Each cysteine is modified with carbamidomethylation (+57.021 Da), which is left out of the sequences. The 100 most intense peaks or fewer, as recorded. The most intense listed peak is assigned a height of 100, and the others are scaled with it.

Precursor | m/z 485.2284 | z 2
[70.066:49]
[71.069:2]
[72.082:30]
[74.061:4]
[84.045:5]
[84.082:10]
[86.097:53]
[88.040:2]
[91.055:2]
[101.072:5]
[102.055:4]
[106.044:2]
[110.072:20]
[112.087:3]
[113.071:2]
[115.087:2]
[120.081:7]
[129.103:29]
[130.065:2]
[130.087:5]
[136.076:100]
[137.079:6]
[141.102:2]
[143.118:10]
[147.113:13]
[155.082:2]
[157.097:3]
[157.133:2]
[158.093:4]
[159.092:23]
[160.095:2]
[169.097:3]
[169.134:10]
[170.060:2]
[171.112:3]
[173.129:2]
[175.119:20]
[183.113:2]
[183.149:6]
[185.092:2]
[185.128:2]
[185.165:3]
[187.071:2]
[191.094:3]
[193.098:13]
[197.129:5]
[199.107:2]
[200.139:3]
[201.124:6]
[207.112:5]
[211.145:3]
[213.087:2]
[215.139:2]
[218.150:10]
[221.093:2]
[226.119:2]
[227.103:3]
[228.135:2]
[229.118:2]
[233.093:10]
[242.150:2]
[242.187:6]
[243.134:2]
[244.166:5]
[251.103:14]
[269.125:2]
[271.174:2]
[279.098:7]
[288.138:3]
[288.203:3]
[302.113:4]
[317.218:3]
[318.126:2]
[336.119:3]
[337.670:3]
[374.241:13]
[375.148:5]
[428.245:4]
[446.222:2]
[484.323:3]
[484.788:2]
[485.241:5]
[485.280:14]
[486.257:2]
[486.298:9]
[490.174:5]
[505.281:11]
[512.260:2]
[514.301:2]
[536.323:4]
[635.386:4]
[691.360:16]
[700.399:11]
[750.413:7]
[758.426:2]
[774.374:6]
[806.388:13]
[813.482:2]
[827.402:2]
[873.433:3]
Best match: YDWMGVAK (near certain)
Modifications: none | Calculated monoisotopic mass: 968.4426 Da | Precursor mass error: -0.4 ppm | Backbone bonds with an ion: 7 of 7 | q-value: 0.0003
Labelled peaks: {"72.082": "imm. V", "84.082": "imm. K-17", "88.040": "imm. D", "129.103": "y1-18", "130.087": "y1-17", "136.076": "imm. Y", "137.079": "imm. Y iso1", "147.113": "y1", "159.092": "imm. W", "160.095": "imm. W iso1", "200.139": "y2-18", "201.124": "y2-17", "218.150": "y2", "228.135": "int(GVA)", "251.103": "a2", "279.098": "b2", "288.138": "int(MGV)", "317.218": "y3", "337.670": "y6-17^2", "374.241": "y4", "375.148": "int(WMG)", "490.174": "int(DWMG)", "505.281": "y5", "691.360": "y6", "806.388": "y7"}

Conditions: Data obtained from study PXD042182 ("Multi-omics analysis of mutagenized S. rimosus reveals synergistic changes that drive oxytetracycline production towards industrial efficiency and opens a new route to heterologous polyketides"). The sample derives from Streptomyces rimosus subsp. rimosus. The protease used was trypsin. For these measurements the instrument was Q Exactive HF. Where isotope peaks gave a fragment's charge, it was converted to its singly charged m/z.